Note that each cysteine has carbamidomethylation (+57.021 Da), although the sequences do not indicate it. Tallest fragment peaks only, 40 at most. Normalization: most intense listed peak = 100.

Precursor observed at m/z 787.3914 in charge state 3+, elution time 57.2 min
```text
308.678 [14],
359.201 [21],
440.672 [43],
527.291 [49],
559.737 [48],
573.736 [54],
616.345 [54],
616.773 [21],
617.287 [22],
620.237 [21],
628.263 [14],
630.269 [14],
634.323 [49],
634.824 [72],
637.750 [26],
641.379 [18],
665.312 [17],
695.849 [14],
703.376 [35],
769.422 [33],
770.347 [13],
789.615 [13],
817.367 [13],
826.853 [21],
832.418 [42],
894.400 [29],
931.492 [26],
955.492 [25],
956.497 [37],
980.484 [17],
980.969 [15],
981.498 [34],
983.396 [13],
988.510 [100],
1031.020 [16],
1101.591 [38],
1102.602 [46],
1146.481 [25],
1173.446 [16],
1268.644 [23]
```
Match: MLEPHSCQYILGVESPVICK
Confidence: highly likely, 90%
Calculated mass: 2359.1374 Da | Mass error: +6.3 ppm | Bonds covered: 8 of 19 | Species: Homo sapiens | Specificity: one end was not made by the enzyme | Stretches of unproven order: M1-Q8, P16-K20
Peak identities: 616.345: y5+ | 308.678: y5++ | 703.376: y6+ +S | 832.418: y7+ +E | 931.492: y8+ +V | 988.510: y9+ +G | 1101.591: y10+ +L | 983.396: b8+ | 573.736: b9++ +Y | 630.269: b10++ +I | 1102.602: y10+ isotope

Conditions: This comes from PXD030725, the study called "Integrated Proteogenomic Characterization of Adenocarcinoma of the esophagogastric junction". organism=Homo sapiens. Recorded for this sample: material: esophagogastric junction tissue. Proteins were cut into peptides with trypsin. Which instrument? autoflex.